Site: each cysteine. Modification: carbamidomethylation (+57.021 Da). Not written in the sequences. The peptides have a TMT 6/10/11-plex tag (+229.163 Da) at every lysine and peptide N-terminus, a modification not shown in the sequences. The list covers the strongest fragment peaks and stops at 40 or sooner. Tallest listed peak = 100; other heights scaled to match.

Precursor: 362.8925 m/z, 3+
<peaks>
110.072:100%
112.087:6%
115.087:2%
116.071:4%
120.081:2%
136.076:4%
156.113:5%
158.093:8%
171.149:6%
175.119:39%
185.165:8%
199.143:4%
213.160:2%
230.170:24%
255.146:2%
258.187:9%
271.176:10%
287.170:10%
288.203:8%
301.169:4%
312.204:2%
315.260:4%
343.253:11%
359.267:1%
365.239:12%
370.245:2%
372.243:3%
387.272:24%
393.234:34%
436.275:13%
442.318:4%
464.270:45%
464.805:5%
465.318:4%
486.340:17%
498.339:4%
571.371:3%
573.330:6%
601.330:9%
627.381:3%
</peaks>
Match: YAHVVLR, probability 99%
Calculated monoisotopic mass: 1085.6549 Da; From protein: Small ribosomal subunit protein uS13 (RPS18, P62269); Protein's organism: Homo sapiens; Neutral mass: 1085.656 Da
Peak annotations:
<peaks>
110.072:100% [Imm-H]
112.087:6% [Imm-R-NH3]
115.087:2% [?]
116.071:4% [?]
120.081:2% [?]
136.076:4% [Imm-Y]
156.113:5% [?]
158.093:8% [y1-NH3]
171.149:6% [internal VV-CO]
175.119:39% [y1]
185.165:8% [internal VL-CO]
199.143:4% [internal VV]
213.160:2% [internal VL]
230.170:24% [cleaved tag]
255.146:2% [?]
258.187:9% [?]
271.176:10% [y2-NH3]
287.170:10% [?]
288.203:8% [y2]
301.169:4% [b3++]
312.204:2% [y5++]
315.260:4% [?]
343.253:11% [?]
359.267:1% [?]
365.239:12% [a1]
370.245:2% [y3-NH3]
372.243:3% [?]
387.272:24% [y3]
393.234:34% [b1]
436.275:13% [a2]
442.318:4% [?]
464.270:45% [b2]
464.805:5% [?]
465.318:4% [?]
486.340:17% [y4]
498.339:4% [?]
571.371:3% [?]
573.330:6% [a3]
601.330:9% [b3]
627.381:3% [?]
</peaks>

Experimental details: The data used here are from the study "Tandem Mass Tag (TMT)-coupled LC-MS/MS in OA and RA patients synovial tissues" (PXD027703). Sample source (organism): Homo sapiens. Sample details: run type: fraction series; material: synovial tissue; mixed groups: rheumatoid arthritis pools and osteoarthritis pools; extract: high pH reversed-phase peptide fraction. enzyme=trypsin. Precursors were fragmented using HCD; instrument: Q Exactive.